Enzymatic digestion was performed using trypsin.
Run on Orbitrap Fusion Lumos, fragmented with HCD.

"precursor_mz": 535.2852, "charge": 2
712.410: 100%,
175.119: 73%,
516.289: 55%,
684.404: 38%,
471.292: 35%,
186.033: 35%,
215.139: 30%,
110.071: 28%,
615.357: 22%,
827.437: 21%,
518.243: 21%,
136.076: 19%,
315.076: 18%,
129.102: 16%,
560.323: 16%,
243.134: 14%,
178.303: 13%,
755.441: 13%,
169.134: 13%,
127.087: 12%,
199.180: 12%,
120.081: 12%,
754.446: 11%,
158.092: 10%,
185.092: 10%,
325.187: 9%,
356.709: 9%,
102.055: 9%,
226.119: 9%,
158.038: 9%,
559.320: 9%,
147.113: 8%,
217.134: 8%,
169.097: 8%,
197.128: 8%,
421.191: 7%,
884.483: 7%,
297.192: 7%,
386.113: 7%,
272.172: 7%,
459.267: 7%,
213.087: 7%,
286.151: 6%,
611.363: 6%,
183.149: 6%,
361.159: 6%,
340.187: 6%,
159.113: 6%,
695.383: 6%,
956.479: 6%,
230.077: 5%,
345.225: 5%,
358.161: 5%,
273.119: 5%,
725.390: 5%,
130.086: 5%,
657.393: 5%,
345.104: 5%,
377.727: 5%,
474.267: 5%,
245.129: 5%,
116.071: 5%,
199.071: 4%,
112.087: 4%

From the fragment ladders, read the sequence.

The precursor at m/z 535.2852 with charge 2+ has a neutral mass of 1068.556 Da.

The y ions, taken from the C-terminus, build up from water plus a proton (19.018):
y1 175.119: +156.101 = R
y ion 459.267: +284.148 = tentatively Q + R, order unknown
y ion 516.289: +57.022 = G
y ion 615.357: +99.068 = V
y ion 712.410: +97.053 = P
y ion 827.437: +115.027 = D
y ion 956.479: +129.042 = E
Remainder from the last y ion to MH+: 113.08 = L/I

Starting from a proton (1.007), the b series reads from the N-terminus:
b2 243.134: +242.127 = tentatively E + L/I, or K + N, order unknown
b3 358.161: +115.027 = D

The steps fix LEDPVG{284.148}R, where a mass stands for residues that they leave open. L = Leu or Ile.

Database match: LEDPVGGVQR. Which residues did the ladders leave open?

284.148 Da is GVQ, whose residues add up to 284.148.
The whole peptide comes to 1068.556 Da, against 1068.556 measured.

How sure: very strong, 99%
Annotation: 102.06: Imm-E, 112.09: Imm-R-17, 158.09: y1-17, 169.13: int(PV-28), 175.12: y1, 185.09: int(DP-28), 197.13: int(PV), 213.09: int(DP), 215.14: a2, 243.13: b2, 286.15: y2-17, 356.71: y7^2+, 358.16: b3, 459.27: y4, 516.29: y5, 615.36: y6, 695.38: y7-17, 712.41: y7, 827.44: y8, 956.48: y9